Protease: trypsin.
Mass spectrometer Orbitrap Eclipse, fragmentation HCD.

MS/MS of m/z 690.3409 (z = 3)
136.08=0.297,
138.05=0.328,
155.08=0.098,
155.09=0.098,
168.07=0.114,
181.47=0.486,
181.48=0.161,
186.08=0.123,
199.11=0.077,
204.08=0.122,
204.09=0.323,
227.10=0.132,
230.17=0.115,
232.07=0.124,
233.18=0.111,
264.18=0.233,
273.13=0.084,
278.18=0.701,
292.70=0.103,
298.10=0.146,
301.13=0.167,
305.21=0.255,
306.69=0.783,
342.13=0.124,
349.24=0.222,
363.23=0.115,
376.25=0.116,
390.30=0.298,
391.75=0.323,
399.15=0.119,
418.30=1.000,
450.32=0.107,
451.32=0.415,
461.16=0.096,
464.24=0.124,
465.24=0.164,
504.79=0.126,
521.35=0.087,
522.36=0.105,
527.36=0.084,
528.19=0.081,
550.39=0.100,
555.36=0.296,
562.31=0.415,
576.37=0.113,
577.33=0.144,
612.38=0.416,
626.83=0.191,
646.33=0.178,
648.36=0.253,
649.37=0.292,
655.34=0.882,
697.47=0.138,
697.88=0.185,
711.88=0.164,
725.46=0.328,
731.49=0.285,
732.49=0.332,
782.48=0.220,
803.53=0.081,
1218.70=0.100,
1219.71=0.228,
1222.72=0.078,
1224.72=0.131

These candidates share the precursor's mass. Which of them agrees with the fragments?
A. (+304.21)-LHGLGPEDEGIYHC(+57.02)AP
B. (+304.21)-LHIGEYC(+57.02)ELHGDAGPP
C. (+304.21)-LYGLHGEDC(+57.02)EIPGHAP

Select A ((+304.21)-LHGLGPEDEGIYHC(+57.02)AP). b and y ion matches: 14 for A, 5 for B and 1 for C.

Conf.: 99%
Ions assigned: imm(Y) 136.08; internal GP 155.08; internal PE-CO 199.11; internal C(+57.02)A-CO 204.08; internal PE 227.10; internal C(+57.02)A 232.07; internal YH-CO 273.13; b2++ 278.18; internal HC(+57.02) 298.10; internal YH 301.13; tag ion 305.21; b3++ 306.69; internal PED 342.13; b4++ 363.23; a1 390.30; b5++ 391.75; internal GPED 399.15; b1 418.30; internal YHC(+57.02) 461.16; b7++ 504.79; a2 527.36; internal PEDEG 528.19; b2 555.36; b8++ 562.31; b3 612.38; b9++ 626.83; b10-H2O++ 646.33; b10++ 655.34; a4 697.47; b11++ 711.88; b4 725.46; b5 782.48